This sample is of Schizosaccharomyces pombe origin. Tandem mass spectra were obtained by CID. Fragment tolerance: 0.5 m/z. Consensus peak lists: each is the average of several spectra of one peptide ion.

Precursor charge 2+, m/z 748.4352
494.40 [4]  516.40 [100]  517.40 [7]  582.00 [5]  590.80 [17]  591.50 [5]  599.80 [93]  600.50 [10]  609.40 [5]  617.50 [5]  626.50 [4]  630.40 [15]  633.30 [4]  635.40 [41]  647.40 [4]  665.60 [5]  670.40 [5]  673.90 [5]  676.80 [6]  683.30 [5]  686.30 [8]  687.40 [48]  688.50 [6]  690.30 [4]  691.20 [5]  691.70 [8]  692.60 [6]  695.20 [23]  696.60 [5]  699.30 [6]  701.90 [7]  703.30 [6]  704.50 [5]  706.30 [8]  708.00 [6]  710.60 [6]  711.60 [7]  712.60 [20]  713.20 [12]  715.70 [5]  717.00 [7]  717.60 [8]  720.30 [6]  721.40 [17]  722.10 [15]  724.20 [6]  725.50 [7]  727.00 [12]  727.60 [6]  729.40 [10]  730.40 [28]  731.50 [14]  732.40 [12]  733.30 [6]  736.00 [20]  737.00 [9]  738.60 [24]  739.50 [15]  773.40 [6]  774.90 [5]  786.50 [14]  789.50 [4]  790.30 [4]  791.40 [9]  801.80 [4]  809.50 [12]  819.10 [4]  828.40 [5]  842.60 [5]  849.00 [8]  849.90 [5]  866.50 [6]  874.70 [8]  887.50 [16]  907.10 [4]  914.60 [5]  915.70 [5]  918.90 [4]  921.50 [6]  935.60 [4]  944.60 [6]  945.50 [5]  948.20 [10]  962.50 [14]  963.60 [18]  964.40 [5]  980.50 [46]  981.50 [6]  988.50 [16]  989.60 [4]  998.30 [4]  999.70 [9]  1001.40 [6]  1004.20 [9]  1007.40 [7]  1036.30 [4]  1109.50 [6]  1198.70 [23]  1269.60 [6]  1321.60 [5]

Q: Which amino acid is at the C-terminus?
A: R, that is, arginine.

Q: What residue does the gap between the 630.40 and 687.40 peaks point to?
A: Observed 57.00, residue mass 57.02, matched to glycine (G).

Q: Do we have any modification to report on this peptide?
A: No, none.

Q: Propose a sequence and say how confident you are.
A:
- ILAPLTTVGNPPFR [near certain]

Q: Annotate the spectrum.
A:
- y4, 516.40
- y4 iso1, 517.40
- b6-H2O, 591.50
- y11^2, 599.80
- b6, 609.40
- y5, 630.40
- y12^2, 635.40
- y6-NH3, 670.40
- y6, 687.40
- y6 iso1, 688.50
- b7, 710.60
- y7, 786.50
- b8, 809.50
- b9, 866.50
- y8, 887.50
- b10-NH3, 963.60
- b10-NH3 iso1, 964.40
- b10, 980.50
- b10 iso1, 981.50
- y9, 988.50
- y9 iso1, 989.60
- y11, 1198.70

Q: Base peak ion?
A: Ion: y4. m/z: 516.40. Corresponds to the last 4 residues (PPFR), charge 1+.

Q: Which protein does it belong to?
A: tRNA-dihydrouridine(47) synthase [NAD(P)(+)] (dus3, Q9UTH9), residues 242 to 255.

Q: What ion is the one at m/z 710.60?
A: At m/z 710.60: b7, corresponding to the first 7 residues (ILAPLTT), charge 1+.